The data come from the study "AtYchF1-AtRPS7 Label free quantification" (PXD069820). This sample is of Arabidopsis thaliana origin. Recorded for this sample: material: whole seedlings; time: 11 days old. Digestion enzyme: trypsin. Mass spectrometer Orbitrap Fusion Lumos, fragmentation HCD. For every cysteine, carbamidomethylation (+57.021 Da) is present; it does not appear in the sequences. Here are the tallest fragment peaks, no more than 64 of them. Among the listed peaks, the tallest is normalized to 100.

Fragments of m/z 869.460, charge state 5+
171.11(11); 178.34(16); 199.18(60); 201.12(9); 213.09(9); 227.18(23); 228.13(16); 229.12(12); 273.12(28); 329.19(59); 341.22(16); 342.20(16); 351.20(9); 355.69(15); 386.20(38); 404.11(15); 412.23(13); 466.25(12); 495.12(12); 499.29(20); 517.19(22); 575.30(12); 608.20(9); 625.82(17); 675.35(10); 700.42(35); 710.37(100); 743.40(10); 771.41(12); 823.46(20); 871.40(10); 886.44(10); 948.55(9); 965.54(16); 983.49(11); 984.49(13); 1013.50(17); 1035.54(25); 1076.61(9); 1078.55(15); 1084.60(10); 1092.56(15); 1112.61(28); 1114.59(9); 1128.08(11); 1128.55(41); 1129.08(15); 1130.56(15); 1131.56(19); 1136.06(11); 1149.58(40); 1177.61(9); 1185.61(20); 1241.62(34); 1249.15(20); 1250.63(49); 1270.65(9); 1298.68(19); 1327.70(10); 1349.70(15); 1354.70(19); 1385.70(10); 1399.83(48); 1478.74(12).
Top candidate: LLDPIREQFPTISFADFHQLAGVVAVEVTGGPDIPFHPGR (prob. 90%)
Modified residues: none | Theoretical neutral mass: 4342.2539 Da | Matched intensity: 52% | Order not fixed by the main ion series: P4-Q8, P10-G22, V24-V26, P32-D33, P35-F36, P38-R40
Annotation: 329.19 (y3); 466.25 (y4); 710.37 (y6); 355.69 (y6^2+); 823.46 (y7); 1035.54 (y9); 1092.56 (y10); 1149.58 (y11); 575.30 (y11^2+); 1250.63 (y12); 625.82 (y12^2+); 1349.70 (y13); 675.35 (y13^2+); 1478.74 (y14); 227.18 (b2); 342.20 (b3); 965.54 (b8); 1112.61 (b9); 1249.15 (b22^2+); 1298.68 (b23^2+); 199.18 (a2); 171.11 (int(VA)); 201.12 (int(IS)); 213.09 (int(DP)); 228.13 (int(AGV)); 229.12 (int(LD)); 341.22 (int(LAGV)); 771.41 (int(PIREQF))